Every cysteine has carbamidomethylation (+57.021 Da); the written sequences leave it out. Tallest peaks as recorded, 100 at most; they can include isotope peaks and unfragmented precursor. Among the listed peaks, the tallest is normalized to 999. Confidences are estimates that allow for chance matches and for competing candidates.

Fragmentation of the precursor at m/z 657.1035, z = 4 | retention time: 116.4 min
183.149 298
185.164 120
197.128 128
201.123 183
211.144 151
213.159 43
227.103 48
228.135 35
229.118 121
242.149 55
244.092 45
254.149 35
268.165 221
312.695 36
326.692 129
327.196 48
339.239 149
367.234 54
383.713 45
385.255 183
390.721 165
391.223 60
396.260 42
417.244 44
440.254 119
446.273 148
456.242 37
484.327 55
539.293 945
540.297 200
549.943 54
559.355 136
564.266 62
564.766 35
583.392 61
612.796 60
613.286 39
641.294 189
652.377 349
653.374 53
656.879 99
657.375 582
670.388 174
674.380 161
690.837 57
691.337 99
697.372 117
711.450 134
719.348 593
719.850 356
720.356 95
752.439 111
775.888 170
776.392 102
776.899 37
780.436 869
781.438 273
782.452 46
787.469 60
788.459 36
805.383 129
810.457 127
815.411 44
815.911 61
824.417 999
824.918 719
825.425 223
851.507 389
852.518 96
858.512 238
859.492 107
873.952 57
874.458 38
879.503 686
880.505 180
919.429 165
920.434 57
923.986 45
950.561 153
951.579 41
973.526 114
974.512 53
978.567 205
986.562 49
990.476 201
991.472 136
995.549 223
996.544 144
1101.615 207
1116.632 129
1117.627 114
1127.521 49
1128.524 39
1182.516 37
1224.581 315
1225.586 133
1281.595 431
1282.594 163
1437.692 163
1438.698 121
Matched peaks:
| m/z | ion |
|---|---|
| 417.24 | y3 +LER |
| 805.38 | y6 +MQE |
| 919.43 | y7 +N |
| 990.48 | y8 +A |
| 1127.52 | y9 +H |
| 564.27 | y9(2+) |
| 1224.58 | y10 +P |
| 612.80 | y10(2+) |
| 1281.60 | y11 +G |
| 641.29 | y11(2+) |
| 690.84 | y12(2+) +V |
| 1437.69 | y13 +G |
| 719.35 | y13(2+) |
| 775.89 | y14(2+) +I |
| 824.42 | y15(2+) +P |
| 549.94 | y15(3+) |
| 873.95 | y16(2+) +V |
| 539.29 | b5 |
| 652.38 | b6 +I |
| 326.69 | b6(2+) |
| 780.44 | b7 +Q |
| 390.72 | b7(2+) |
| 879.50 | b8 +V |
| 440.25 | b8(2+) |
| 978.57 | b9 +V |
| 815.41 | y15-18(2+) |
| 815.91 | y15-17(2+) |
| 752.44 | a7 |
| 851.51 | a8 |
| 183.15 | internal LP-28 |
| 197.13 | internal VP |
| 201.12 | internal DI-28 |
| 211.14 | internal LP |
| 228.14 | internal QV |
| 229.12 | internal DI |
| 242.15 | internal IQ |
| 254.15 | internal VGP |
| 268.17 | internal LPG |
| 367.23 | internal VPIG |
| 456.24 | internal DIQV |
| 327.20 | b6(2+) iso1 |
| 391.22 | b7(2+) iso1 |
| 540.30 | b5 iso1 |
| 564.77 | y9(2+) iso1 |
| 719.85 | y13(2+) iso1 |
| 720.36 | y13(2+) iso2 |
| 776.39 | y14(2+) iso1 |
| 776.90 | y14(2+) iso2 |
| 781.44 | b7 iso1 |
| 824.92 | y15(2+) iso1 |
| 825.43 | y15(2+) iso2 |
| 874.46 | y16(2+) iso1 |
| 880.51 | b8 iso1 |
| 920.43 | y7 iso1 |
| 991.47 | y8 iso1 |
| 1128.52 | y9 iso1 |
| 1225.59 | y10 iso1 |
| 1282.59 | y11 iso1 |
| 1438.70 | y13 iso1 |
Candidate peptides: {"RLPGDIQVVPIGVGPHANMQELER": "99%"}
Theoretical neutral mass: 2624.3857 Da; Mass error: -0.3 ppm; Explained intensity: 73%; Protein: von Willebrand factor (Vwf, Q8CIZ8); Residues: 1618-1641; Observed mass: 2624.385 Da; Stretches of unproven order: R1-D5, M19-E21, L22-R24

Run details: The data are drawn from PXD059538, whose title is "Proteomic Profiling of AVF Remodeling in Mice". The sample was taken from Mus musculus. Conditions of this sample: material: inferior vena cava tissue; time: postoperative day 7. Protease used: trypsin. Instrument used: Q Exactive HF.